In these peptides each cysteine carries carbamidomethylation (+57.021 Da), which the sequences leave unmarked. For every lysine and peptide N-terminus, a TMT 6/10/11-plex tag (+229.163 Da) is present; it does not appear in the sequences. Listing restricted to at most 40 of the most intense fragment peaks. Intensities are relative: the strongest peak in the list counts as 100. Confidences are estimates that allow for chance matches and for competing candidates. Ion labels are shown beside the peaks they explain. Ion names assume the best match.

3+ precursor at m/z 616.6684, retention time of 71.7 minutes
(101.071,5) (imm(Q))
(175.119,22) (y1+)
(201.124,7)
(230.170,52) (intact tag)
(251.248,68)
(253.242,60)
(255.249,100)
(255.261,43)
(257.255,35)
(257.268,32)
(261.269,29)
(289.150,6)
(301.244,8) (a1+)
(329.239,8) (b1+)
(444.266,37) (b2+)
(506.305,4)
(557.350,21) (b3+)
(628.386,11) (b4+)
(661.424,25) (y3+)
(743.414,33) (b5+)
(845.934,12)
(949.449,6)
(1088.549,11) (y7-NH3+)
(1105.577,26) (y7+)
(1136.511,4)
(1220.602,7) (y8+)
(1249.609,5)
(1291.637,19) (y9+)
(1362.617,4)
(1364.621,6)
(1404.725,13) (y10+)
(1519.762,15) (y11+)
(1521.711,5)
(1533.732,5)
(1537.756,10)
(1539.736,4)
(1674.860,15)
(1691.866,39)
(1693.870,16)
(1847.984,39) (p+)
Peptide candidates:
- VDIADQSNDKER	almost certain
PTMs: only the fixed ones
Formula: C71[13C]8H132N20[15N]2O28
Calculated monoisotopic mass: 1846.9790 Da
Precursor error: +2.3 ppm
Matched intensity: 41%
Bonds covered: 7 of 11
Neutral mass: 1846.983 Da
Stretches of unproven order: Q6-D9, K10-E11

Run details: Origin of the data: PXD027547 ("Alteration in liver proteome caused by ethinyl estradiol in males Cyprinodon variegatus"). The specimen is from Cyprinodon variegatus. Proteins were proteolysed with trypsin. Spectra were acquired on LTQ Orbitrap Elite.